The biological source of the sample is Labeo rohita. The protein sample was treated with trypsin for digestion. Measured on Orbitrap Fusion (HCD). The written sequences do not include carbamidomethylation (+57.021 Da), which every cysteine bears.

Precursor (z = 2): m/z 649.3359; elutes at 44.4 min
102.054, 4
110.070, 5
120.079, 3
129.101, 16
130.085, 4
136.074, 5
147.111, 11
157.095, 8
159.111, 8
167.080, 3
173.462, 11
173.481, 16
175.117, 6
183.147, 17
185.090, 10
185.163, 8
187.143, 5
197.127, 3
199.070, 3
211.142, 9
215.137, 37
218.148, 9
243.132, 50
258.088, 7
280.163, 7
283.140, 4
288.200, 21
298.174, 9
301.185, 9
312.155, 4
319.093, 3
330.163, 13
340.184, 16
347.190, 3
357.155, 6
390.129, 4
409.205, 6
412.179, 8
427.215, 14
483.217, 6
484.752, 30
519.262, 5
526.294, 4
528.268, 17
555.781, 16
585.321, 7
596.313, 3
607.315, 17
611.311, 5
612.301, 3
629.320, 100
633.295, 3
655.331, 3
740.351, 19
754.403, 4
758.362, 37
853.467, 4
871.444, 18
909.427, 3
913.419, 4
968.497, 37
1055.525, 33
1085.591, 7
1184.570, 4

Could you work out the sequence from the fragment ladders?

The precursor has m/z 649.3359 and charge 2+, which gives a neutral mass of 1296.657 Da.

y ions, from the C-terminus, starting at water plus a proton (19.018):
y1 147.111: +128.093 = K
y2 218.148: +71.037 = A
y3 347.190: +129.042 = E
y 629.320: +282.130 = an unread stretch
y 758.362: +129.042 = E
y 871.444: +113.082 = L/I
y 968.497: +97.053 = P
y 1055.525: +87.028 = S
y 1184.570: +129.045 = E
Last y ion to whole peptide (MH+): 113.09 = L/I

b ladder as read from the N-terminus, with a proton (1.007) as the base:
b2 243.132: +242.125 = a gap consistent with E + L/I, or K + N
b3 330.163: +87.031 = S
b4 427.215: +97.052 = P

Reading, N- to C-terminus: LESPLE(282.130 Da)EAK (unresolved stretches are given as masses). L is written for L/I.

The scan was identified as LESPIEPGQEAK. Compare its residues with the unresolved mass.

282.130 Da is PGQ, whose residues add up to 282.133.
Its calculated mass is 1296.656 Da, and the precursor gives 1296.657.

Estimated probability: 99%
Fragment ions:
- Imm-E, 102.054
- y1-H2O, 129.101
- y1-NH3, 130.085
- y1, 147.111
- internal-SP-CO, 157.095
- internal-SP-H2O, 167.080
- internal-PI-CO, 183.147
- internal-SP, 185.090
- internal-PI, 211.142
- a2, 215.137
- y2, 218.148
- b2, 243.132
- internal-SPI-H2O, 280.163
- internal-PGQ, 283.140
- internal-SPI, 298.174
- b3-H2O, 312.155
- b3, 330.163
- internal-PIE, 340.184
- y3, 347.190
- b4-H2O, 409.205
- internal-EPGQ, 412.179
- b4, 427.215
- internal-PGQEA, 483.217
- y9^2+, 484.752
- y10-H2O^2+, 519.262
- y10^2+, 528.268
- y6-H2O, 611.311
- y6, 629.320
- y7-H2O, 740.351
- y7, 758.362
- y8, 871.444
- y9, 968.497
- y10, 1055.525
- y11, 1184.570